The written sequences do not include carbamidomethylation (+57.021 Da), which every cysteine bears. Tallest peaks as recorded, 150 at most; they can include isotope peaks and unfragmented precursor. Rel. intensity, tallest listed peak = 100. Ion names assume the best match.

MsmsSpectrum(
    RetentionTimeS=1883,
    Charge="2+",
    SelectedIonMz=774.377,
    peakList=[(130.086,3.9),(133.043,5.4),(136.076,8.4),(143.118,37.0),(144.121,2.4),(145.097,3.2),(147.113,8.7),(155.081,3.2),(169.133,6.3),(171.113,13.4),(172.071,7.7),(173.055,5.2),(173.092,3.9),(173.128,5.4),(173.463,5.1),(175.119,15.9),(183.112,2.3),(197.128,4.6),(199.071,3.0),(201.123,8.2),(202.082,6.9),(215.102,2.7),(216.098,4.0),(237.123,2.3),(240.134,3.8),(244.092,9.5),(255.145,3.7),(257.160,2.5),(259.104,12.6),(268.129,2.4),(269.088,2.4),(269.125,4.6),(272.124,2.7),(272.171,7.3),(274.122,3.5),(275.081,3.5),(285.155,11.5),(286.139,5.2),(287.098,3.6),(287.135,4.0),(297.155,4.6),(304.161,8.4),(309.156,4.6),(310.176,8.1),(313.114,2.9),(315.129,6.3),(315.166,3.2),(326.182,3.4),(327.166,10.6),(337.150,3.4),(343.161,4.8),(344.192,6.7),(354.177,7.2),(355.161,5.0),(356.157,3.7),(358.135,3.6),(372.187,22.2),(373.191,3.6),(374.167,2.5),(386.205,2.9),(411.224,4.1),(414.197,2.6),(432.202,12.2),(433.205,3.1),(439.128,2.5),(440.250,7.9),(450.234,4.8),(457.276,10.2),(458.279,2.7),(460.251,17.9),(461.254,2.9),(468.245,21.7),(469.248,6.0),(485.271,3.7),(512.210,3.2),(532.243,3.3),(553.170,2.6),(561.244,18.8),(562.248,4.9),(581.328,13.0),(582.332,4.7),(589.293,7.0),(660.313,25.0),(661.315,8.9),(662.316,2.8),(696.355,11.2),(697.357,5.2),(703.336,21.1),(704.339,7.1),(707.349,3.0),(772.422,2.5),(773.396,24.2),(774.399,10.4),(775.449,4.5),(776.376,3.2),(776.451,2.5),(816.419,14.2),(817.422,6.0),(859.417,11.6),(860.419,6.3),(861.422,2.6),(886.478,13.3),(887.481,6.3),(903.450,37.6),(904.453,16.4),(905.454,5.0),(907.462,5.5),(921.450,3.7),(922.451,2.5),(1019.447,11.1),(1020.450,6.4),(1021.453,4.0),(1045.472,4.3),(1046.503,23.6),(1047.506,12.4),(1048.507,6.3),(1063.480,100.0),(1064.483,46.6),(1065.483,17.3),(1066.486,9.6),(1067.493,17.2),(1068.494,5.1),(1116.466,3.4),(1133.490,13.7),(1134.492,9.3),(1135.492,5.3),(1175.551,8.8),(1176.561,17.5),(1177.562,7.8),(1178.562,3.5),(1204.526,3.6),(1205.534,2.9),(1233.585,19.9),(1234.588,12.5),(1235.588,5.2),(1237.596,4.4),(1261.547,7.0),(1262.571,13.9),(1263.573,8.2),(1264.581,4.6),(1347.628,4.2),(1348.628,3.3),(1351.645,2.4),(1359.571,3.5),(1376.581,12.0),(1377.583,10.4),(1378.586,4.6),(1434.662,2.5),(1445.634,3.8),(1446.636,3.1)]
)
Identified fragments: imm C(cam) (133.043); a(2) (173.128); y(1) (175.119); b(2)-H2O (183.112); b(2) (201.123); int. SNG (259.104); int. EGV-H2O (268.129); int. NGI (285.155); int. EGV (286.139); y(2)-NH3 (287.135); b(3)-H2O (297.155); y(2) (304.161); b(3) (315.166); a(4) (344.192); b(4)-H2O (354.177); b(4)-NH3 (355.161); b(4) (372.187); b(4) M+1 (373.191); y(3)-NH3 (386.205); int. LNEG (414.197); a(5) (457.276); a(5) M+1 (458.279); y(4) (460.251); y(4) M+1 (461.254); b(5)-NH3 (468.245); b(5)-NH3 M+1 (469.248); b(5) (485.271); y(9)++ (532.243); y(5) (589.293); y(6) (703.336); y(6) M+1 (704.339); y(7) (816.419); y(7) M+1 (817.422); y(8) (903.450); y(8) M+1 (904.453); y(8) M+2 (905.454); y(9)-H2O (1045.472); y(9) (1063.480); y(9) M+1 (1064.483); y(9) M+2 (1065.483); y(9) M+3 (1066.486); y(10) (1176.561); y(10) M+1 (1177.562); y(10) M+2 (1178.562); y(11) (1233.585); y(11) M+1 (1234.588); y(11) M+2 (1235.588); y(12) (1347.628); y(12) M+1 (1348.628); y(13) (1434.662)
Likeliest peptide: LSNGICSLNEGVER
Certainty: 0.99
Other possibilities: none
Mods: only the fixed ones
Chemical formula: C62H106N20O24S
Intensity explained: 46%
Bond coverage: 12 of 13
Observed mass: 1546.739 Da
Stretches of unproven order: G11-V12

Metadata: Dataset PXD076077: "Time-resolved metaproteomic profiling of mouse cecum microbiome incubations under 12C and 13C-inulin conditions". Enzyme used for proteolysis: trypsin. Instrument: Orbitrap Fusion (fragmentation by HCD).